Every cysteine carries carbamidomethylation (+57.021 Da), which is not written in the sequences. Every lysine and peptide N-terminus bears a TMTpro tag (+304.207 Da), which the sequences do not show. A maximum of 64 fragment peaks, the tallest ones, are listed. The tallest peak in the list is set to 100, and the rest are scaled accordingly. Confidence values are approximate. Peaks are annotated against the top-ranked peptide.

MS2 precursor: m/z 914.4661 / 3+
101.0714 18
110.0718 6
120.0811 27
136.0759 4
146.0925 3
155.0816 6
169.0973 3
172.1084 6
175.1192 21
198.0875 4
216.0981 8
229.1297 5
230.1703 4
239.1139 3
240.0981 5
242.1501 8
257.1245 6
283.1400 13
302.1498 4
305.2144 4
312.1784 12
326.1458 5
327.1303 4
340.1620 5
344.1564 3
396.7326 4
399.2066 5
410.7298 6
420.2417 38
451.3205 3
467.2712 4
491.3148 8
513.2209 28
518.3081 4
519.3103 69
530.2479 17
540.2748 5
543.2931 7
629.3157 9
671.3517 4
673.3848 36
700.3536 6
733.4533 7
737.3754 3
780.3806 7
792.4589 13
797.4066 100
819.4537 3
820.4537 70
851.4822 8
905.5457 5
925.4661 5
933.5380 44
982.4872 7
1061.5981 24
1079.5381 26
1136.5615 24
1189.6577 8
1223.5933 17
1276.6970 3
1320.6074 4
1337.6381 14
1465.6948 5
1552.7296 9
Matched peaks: 101.0714 (imm. Q), 110.0718 (imm. H), 120.0811 (imm. F), 155.0816 (internal-PG), 169.0973 (internal-PA), 175.1192 (y1), 198.0875 (internal-QS-H2O), 216.0981 (internal-QS), 229.1297 (internal-QQ-CO), 242.1501 (internal-LQ), 257.1245 (internal-QQ), 283.1400 (internal-PGQ), 302.1498 (internal-PGF), 305.2144 (intact tag), 312.1784 (y2), 326.1458 (internal-QQS-H2O), 340.1620 (internal-GPGQ), 344.1564 (internal-QQS), 399.2066 (y6 2+), 420.2417 (b1), 491.3148 (a2), 513.2209 (y3-NH3), 519.3103 (b2), 530.2479 (y3), 540.2748 (y9 2+), 543.2931 (internal-PGFLQ), 629.3157 (y4), 671.3517 (internal-PGFLQQ), 673.3848 (b4), 700.3536 (y5), 780.3806 (y6-NH3), 792.4589 (a5), 797.4066 (y6), 820.4537 (b5), 905.5457 (a6), 925.4661 (y7), 933.5380 (b6), 982.4872 (y8), 1061.5981 (b7), 1079.5381 (y9), 1136.5615 (y10), 1189.6577 (b8), 1223.5933 (y11), 1276.6970 (b9), 1320.6074 (y12-NH3), 1337.6381 (y12), 1465.6948 (y13), 1552.7296 (y14)
Shortlist:
1. DVPGFLQQSQNSGPGQPAVW(+31.99)HR - good, 90%
Chemical formula: C114[13C]7H182N34[15N]2O37
Monoisotopic mass: 2740.3642 Da
Precursor error: +4.5 ppm
Cleavages seen: 20 of 21
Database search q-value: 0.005
From protein: 26S proteasome non-ATPase regulatory subunit 13 (PSMD13, Q9UNM6)
Protein positions: 3-24
Organism: Homo sapiens
Observed mass: 2740.376 Da

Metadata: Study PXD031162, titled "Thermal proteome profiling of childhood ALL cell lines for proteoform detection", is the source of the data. The sample material stems from Homo sapiens. Sample conditions: material: cells; health: childhood B cell precursor acute lymphoblastic leukemia; extract: soluble protein after heat treatment; fraction: 55. Proteins were cut into peptides with trypsin. Note that the data were acquired on Q Exactive HF with HCD fragmentation.